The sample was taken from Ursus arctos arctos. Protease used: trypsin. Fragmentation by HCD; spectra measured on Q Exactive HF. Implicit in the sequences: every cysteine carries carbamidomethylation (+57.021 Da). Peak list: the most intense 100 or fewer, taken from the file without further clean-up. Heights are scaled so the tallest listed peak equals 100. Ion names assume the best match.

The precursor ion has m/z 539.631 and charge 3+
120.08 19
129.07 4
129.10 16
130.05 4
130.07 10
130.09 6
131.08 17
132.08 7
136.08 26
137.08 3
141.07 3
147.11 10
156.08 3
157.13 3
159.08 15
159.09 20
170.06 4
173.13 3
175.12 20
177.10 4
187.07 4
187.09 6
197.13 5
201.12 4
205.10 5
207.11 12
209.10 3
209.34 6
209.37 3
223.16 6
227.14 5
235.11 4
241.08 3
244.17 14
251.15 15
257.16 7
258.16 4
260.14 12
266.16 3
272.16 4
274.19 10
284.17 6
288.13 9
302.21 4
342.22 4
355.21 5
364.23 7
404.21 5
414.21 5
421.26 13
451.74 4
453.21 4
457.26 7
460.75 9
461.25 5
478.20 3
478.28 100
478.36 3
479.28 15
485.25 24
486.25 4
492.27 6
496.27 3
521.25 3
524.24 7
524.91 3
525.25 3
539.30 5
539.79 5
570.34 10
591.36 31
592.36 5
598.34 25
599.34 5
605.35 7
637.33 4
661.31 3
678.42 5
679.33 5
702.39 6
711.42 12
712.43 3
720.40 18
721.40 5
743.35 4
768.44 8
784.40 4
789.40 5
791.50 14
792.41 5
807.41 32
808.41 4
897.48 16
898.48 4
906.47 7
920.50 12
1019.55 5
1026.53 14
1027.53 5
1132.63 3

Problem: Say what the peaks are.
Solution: 175.12 -> y1, 274.19 -> y2, 421.26 -> y3, 478.28 -> y4, 591.36 -> y5, 720.40 -> y6, 906.47 -> y8, 1019.55 -> y9, 1132.63 -> y10, 235.11 -> b2, 485.25 -> b4, 598.34 -> b5, 711.42 -> b6, 768.44 -> b7, 897.48 -> b8, 1026.53 -> b9, 257.16 -> y2-NH3, 702.39 -> y6-H2O, 207.11 -> a2, 457.26 -> a4, 570.34 -> a5, 159.08 -> GE-CO internal, 177.10 -> GF-CO internal, 187.07 -> GE internal, 205.10 -> GF internal, 223.16 -> LH-CO internal, 251.15 -> LH internal, 364.23 -> LHI internal, 414.21 -> YLH internal, 120.08 -> immonium F, 136.08 -> immonium Y, 137.08 -> immonium Y isotope, 479.28 -> y4 isotope, 486.25 -> b4 isotope, 592.36 -> y5 isotope, 599.34 -> b5 isotope, 712.43 -> b6 isotope, 721.40 -> y6 isotope, 898.48 -> b8 isotope, 1027.53 -> b9 isotope

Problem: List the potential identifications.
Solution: AYLHILGEELGFVR - 99%